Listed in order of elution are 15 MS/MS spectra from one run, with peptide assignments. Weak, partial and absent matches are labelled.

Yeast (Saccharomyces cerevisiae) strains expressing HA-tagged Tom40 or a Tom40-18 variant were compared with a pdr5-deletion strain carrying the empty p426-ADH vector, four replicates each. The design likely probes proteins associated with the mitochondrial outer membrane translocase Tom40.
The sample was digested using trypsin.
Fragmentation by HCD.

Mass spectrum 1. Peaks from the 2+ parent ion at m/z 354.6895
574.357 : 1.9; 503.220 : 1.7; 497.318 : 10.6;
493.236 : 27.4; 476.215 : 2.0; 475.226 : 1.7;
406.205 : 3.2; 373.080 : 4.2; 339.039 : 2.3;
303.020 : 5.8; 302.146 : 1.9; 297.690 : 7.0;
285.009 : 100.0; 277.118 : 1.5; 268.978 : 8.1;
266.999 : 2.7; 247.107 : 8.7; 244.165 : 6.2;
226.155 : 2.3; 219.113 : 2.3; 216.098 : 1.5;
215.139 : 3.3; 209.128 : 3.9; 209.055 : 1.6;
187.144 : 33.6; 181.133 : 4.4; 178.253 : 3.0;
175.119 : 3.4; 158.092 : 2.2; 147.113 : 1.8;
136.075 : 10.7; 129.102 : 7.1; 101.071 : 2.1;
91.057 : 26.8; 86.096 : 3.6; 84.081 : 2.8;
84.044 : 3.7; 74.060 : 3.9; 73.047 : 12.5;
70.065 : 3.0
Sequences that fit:
1) TLSSSGR via the M+1 peak, 90%
Chemical formula: C27H50N10O12
Annotation: {"74.060": "a1", "86.096": "imm(L/I)", "158.092": "y1-17", "175.119": "y1", "187.144": "a2", "215.139": "b2", "302.146": "y3-17", "406.205": "y4", "475.226": "y5-18", "476.215": "y5-17", "493.236": "y5"}

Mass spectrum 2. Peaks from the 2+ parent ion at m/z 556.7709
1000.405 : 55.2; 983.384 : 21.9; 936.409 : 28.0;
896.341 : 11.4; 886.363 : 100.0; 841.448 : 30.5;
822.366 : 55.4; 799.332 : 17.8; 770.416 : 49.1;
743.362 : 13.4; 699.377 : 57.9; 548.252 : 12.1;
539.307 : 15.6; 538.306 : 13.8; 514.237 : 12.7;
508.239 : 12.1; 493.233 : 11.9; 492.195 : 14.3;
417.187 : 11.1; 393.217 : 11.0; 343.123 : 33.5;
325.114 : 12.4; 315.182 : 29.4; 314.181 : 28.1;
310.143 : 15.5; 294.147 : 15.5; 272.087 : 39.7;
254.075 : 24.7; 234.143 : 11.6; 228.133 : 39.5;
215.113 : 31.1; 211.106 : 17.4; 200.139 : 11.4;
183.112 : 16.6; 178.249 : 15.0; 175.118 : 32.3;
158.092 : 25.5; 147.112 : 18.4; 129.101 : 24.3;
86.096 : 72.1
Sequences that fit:
1) [Acetyl]-NDAASAGHISK, 50%
Annotation: {"86.096": "imm(L/I)", "129.101": "y1-18", "147.112": "y1", "234.143": "y2", "254.075": "b2-18", "272.087": "b2", "325.114": "b3-18", "343.123": "b3", "548.252": "parent-17^2", "699.377": "y7", "770.416": "y8", "841.448": "y9"}

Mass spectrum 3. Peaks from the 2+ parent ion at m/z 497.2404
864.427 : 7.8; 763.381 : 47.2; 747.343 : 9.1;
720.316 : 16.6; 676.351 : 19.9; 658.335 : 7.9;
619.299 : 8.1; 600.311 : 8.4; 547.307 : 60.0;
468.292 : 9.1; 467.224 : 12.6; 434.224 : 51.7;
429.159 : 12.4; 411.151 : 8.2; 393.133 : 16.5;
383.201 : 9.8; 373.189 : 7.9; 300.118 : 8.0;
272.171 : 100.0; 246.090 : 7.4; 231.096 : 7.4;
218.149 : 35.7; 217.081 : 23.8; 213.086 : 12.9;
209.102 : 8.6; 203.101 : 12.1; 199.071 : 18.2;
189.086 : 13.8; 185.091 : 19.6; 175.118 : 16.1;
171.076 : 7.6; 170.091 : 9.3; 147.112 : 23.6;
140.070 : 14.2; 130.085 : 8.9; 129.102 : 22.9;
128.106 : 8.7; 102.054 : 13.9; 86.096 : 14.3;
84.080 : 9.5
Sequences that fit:
1) ETSELSEAK, 99%
Chemical formula: C40H68N10O19
Error: +0.0 ppm
Annotation: {"84.080": "imm(K-17)", "86.096": "imm(L/I)", "102.054": "a1", "129.102": "y1-18", "130.085": "y1-17", "147.112": "y1", "171.076": "internal TS-18", "189.086": "internal TS", "199.071": "internal SE-18", "203.101": "a2", "209.102": "y4-17^2", "213.086": "b2-18", "217.081": "internal SE", "218.149": "y2", "231.096": "b2", "300.118": "b3-18", "373.189": "y7-18^2", "429.159": "b4-18", "434.224": "y4", "547.307": "y5", "658.335": "y6-18", "676.351": "y6", "763.381": "y7", "864.427": "y8"}

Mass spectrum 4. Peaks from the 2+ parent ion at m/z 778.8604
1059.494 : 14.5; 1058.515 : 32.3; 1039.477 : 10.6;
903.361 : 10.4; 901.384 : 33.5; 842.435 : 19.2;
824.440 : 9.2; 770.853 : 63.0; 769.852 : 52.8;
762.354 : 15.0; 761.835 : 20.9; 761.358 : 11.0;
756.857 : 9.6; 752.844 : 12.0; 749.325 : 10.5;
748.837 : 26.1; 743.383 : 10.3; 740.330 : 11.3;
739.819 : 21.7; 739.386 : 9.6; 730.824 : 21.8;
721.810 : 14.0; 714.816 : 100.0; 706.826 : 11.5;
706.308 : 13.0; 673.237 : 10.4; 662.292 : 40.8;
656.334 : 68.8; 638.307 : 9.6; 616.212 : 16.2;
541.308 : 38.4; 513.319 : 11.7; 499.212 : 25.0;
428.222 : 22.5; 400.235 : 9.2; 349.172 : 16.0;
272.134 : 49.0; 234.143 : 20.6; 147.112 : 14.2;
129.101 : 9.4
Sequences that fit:
1) RDGVLDSVTDQDSK, carrying a sodium ion in place of a proton (+21.982 Da) at an undetermined site, 90%
Annotation: {"129.101": "y1-18", "147.112": "y1", "234.143": "y2", "272.134": "b2", "428.222": "b4", "499.212": "y4", "541.308": "b5", "656.334": "b6", "662.292": "b12^2", "769.852": "parent-18^2", "842.435": "b8", "901.384": "y8", "1058.515": "b10"}

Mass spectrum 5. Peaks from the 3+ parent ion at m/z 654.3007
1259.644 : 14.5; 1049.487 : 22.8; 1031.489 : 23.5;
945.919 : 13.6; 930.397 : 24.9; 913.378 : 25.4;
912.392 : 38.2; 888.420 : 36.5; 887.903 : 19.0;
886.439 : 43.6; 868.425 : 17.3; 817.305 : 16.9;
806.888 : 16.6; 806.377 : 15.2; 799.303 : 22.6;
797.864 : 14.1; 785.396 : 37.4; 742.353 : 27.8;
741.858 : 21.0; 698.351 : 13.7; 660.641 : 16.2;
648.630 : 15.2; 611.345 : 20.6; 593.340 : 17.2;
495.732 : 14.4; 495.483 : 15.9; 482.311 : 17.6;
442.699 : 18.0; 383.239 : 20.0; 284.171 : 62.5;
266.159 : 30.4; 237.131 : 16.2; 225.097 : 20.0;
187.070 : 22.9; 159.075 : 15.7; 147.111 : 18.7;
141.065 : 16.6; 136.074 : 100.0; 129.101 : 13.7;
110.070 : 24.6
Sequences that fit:
1) ADYESHNLYT[-18.0106]C[+71.0371]EVVHK, 25%
2) ADYES[-18.0106]HNLYTC[+71.0371]EVVHK, 5%
Annotation (top candidate): {"110.070": "imm(H)", "129.101": "y1-18", "136.074": "imm(Y)", "147.111": "y1", "159.075": "a2", "187.070": "b2", "225.097": "internal SH", "237.131": "internal VH", "266.159": "y2-18", "284.171": "y2", "383.239": "y3", "482.311": "y4", "593.340": "y5-18", "611.345": "y5", "648.630": "parent-17^3", "698.351": "y11^2", "741.858": "y12^2", "785.396": "y6", "797.864": "y13-17^2", "799.303": "b7-18", "806.377": "y13^2", "817.305": "b7", "868.425": "y7", "887.903": "y14^2", "912.392": "b8-18", "913.378": "b8-17", "930.397": "b8", "1031.489": "y8"}

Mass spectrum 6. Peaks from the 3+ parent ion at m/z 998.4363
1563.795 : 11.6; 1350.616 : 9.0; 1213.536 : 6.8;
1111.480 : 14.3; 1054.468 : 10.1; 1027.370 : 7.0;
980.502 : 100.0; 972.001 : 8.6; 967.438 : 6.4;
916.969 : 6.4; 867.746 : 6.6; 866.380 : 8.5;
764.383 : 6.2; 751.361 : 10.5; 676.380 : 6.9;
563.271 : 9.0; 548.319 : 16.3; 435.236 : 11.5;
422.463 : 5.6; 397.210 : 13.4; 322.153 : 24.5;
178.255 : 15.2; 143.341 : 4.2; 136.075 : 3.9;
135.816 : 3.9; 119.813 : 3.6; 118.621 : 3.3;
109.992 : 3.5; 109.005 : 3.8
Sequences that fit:
1) LGFDM[Oxidation]SANHYVVNDNSTGSTDSTGSTGNK via the M+1 peak, 90%
Chemical formula: C121H186N36O51S
Annotation: {"136.075": "imm(Y)", "563.271": "y6", "751.361": "y8", "866.380": "y9", "967.438": "y10", "1054.468": "y11", "1111.480": "y12", "1350.616": "b12"}

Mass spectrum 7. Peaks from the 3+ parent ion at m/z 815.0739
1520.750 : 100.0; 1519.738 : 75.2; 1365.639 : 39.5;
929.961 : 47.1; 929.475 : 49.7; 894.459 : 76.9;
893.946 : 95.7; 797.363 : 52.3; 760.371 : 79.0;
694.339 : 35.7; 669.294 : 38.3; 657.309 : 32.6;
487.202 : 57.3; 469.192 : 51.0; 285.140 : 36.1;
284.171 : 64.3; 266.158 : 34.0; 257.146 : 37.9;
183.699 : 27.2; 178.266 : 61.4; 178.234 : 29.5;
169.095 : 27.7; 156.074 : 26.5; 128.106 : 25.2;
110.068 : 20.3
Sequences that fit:
1) [Acetyl]-LEDSVAPAVPTETIKEDSDEKK, 35%
Annotation: {"128.106": "a1", "169.095": "internal AP", "257.146": "a2", "285.140": "b2", "469.192": "b4-18", "487.202": "b4", "657.309": "b6", "760.371": "y13^2", "893.946": "y16^2", "929.475": "y17^2", "1519.738": "y13", "1520.750": "y13 iso1"}

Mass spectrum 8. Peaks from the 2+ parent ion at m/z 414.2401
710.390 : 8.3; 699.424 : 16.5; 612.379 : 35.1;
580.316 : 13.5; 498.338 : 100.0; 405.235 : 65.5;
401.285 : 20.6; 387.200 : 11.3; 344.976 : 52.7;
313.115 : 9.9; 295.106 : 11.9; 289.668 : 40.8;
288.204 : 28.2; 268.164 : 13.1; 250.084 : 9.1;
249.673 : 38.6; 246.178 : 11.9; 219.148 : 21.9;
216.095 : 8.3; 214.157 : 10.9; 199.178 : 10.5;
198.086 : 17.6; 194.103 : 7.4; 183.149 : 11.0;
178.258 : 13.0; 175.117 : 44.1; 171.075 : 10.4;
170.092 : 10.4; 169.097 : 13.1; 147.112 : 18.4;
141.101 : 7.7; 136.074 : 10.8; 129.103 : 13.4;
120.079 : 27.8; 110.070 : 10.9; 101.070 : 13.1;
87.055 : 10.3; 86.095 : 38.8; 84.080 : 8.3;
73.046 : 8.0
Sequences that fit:
1) QSNPILR, 99%
Chemical formula: C35H62N12O11
Error: -0.5 ppm
Peptide ends: one end was not made by the enzyme
Annotation: {"86.095": "imm(L/I)", "87.055": "imm(N)", "101.070": "a1", "175.117": "y1", "198.086": "b2-18", "216.095": "b2", "249.673": "y4^2", "288.204": "y2", "313.115": "b3-17", "401.285": "y3", "405.235": "parent-18^2", "498.338": "y4", "612.379": "y5", "699.424": "y6"}

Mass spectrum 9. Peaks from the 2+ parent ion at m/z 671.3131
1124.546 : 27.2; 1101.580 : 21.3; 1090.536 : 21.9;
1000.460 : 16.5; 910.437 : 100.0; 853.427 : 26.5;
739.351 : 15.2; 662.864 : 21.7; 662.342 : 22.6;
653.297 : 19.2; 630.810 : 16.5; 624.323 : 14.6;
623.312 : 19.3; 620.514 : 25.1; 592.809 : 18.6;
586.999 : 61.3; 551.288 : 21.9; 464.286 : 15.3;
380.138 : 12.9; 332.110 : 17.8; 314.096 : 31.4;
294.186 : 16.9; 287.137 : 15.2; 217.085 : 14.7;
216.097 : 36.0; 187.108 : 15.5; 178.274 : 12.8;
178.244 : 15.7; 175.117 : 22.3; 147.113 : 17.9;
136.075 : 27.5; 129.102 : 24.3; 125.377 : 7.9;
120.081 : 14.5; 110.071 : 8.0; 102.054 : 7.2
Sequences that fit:
1) ESDVGTNC[+71.0371]GLFK via the M+1 peak, 90%
Annotation: {"102.054": "a1", "120.081": "imm(F)", "129.102": "y1-18", "147.113": "y1", "217.085": "b2", "294.186": "y2", "314.096": "b3-18", "332.110": "b3", "464.286": "y4", "853.427": "y7", "910.437": "y8", "1124.546": "y10"}

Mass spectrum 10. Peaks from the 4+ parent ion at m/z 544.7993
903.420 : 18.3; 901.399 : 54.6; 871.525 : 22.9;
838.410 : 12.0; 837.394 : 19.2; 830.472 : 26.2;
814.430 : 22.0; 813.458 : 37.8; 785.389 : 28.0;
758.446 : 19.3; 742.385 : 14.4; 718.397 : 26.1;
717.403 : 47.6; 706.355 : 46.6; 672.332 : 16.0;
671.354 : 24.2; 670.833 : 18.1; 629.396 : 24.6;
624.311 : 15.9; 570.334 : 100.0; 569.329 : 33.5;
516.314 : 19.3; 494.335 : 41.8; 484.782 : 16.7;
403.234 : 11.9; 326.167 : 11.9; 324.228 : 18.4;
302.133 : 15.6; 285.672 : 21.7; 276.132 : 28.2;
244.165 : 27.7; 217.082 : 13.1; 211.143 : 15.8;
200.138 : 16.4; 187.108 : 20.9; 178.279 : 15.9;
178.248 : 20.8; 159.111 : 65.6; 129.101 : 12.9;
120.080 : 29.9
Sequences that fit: none found

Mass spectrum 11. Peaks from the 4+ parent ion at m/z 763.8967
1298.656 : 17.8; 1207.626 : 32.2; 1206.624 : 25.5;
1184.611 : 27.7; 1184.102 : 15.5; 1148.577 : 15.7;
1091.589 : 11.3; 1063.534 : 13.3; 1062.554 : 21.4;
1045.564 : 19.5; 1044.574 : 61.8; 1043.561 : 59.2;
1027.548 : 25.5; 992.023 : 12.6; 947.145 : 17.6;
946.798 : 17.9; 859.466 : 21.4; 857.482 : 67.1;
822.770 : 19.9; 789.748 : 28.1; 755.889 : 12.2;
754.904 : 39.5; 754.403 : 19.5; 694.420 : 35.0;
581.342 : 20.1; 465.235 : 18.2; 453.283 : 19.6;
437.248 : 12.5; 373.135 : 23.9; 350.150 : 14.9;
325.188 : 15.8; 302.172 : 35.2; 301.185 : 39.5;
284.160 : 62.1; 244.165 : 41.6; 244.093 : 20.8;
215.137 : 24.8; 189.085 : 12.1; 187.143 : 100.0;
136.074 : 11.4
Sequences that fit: no peptide assigned

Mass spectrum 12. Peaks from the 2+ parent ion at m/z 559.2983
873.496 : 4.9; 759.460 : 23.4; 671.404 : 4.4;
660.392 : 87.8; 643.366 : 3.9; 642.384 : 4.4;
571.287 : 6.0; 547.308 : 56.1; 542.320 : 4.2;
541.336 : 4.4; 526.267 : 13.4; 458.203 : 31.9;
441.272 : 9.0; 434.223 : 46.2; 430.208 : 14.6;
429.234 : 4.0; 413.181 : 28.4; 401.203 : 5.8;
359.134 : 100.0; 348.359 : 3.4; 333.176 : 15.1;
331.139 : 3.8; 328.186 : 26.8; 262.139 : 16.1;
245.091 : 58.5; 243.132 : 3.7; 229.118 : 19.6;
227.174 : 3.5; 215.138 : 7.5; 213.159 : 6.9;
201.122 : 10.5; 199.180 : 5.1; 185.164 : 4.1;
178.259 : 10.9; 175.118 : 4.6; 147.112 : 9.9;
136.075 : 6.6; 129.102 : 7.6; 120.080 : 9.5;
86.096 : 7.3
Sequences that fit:
1) FN[Ammonia-loss]NVLLTADK, 75%
Annotation: {"86.096": "imm(L/I)", "120.080": "imm(F)", "129.102": "y1-18", "147.112": "y1", "185.164": "internal VL-28", "199.180": "internal LL-28", "213.159": "internal VL", "215.138": "internal LT", "227.174": "internal LL", "245.091": "b2", "262.139": "y2", "331.139": "a3", "333.176": "y3", "359.134": "b3", "401.203": "internal LTAD", "430.208": "a4", "434.223": "y4", "458.203": "b4", "547.308": "y5", "571.287": "b5", "642.384": "y6-18", "643.366": "y6-17", "660.392": "y6", "759.460": "y7", "873.496": "y8"}

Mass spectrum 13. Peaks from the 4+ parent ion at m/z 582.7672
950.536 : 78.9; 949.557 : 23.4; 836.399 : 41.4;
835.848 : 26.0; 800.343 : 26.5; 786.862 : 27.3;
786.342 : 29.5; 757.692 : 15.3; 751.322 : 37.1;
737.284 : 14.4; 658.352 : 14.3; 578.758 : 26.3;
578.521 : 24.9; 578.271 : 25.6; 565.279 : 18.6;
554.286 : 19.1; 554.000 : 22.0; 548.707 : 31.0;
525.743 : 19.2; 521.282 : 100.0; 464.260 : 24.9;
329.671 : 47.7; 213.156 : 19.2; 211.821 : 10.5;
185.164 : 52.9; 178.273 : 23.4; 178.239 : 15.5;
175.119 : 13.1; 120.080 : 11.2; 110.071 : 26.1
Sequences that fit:
1) DNHATYQLDLFSGVAHGFAAR with a calcium ion in place of two protons (+37.947 Da) (unlocalised), 40%
Annotation: {"110.071": "imm(H)", "120.080": "imm(F)", "175.119": "y1", "329.671": "y6^2", "464.260": "y4", "521.282": "y5", "548.707": "b9^2", "578.271": "parent-18^4", "578.521": "parent-17^4", "658.352": "y6", "800.343": "b14^2", "835.848": "b15^2"}

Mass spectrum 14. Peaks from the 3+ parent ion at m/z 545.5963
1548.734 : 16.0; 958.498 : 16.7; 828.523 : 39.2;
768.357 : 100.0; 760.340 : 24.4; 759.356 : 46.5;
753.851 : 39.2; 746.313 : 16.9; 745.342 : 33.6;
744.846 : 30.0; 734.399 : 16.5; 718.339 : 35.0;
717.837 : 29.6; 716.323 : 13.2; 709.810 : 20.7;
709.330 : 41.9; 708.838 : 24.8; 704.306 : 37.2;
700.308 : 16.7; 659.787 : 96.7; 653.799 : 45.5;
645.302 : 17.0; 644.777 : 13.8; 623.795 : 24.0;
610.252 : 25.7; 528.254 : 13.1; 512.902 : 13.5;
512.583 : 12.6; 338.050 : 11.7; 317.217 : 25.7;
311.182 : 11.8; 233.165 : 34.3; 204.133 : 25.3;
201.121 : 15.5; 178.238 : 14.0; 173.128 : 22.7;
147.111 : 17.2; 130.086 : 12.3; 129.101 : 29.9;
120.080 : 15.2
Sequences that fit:
1) VTQYFGLLNEDLGK with a calcium ion in place of two protons (+37.947 Da) (unlocalised), 40%
Annotation: {"120.080": "imm(F)", "129.101": "y1-18", "130.086": "y1-17", "147.111": "y1", "173.128": "a2", "201.121": "b2", "204.133": "y2", "317.217": "y3", "645.302": "y11-17^2", "653.799": "y11^2", "708.838": "y12-18^2", "709.330": "y12-17^2", "717.837": "y12^2", "718.339": "y12^2 iso1", "759.356": "y13-18^2", "768.357": "y13^2"}

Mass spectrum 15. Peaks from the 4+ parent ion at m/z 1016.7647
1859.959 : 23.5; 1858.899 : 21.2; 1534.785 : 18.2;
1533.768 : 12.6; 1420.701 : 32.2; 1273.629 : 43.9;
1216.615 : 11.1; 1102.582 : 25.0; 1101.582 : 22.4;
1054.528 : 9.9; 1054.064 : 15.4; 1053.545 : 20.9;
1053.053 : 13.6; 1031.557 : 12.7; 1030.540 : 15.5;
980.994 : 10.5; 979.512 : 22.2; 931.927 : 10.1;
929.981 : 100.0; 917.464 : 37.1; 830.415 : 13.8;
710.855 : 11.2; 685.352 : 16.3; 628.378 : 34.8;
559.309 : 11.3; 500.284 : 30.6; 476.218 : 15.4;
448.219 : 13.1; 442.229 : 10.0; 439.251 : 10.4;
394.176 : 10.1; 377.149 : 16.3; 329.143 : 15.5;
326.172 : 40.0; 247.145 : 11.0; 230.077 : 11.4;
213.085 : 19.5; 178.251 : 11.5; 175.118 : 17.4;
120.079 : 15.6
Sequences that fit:
1) FN[Deamidated]NVLLTADKFASAGYM[Oxidation]VFVPDILFGDAISSDKPIDR, 50%
2) FNN[Deamidated]VLLTADKFASAGYM[Oxidation]VFVPDILFGDAISSDKPIDR, 40%
Annotation (top candidate): {"120.079": "imm(F)", "175.118": "y1", "213.085": "internal PD", "230.077": "internal N[Deamidated]N", "247.145": "internal VF", "326.172": "internal PDI", "329.143": "internal N[Deamidated]NV", "377.149": "b3", "394.176": "internal M[Oxidation]VF", "439.251": "internal PDIL", "442.229": "internal N[Deamidated]NVL", "448.219": "a4", "476.218": "b4", "500.284": "y4", "628.378": "y5", "685.352": "b6-17", "710.855": "y13^2", "917.464": "y8", "929.981": "y17^2", "979.512": "y18^2", "1030.540": "y9", "1053.053": "y19^2", "1101.582": "y10", "1102.582": "y20^2", "1216.615": "y11", "1273.629": "y12", "1420.701": "y13", "1533.768": "y14"}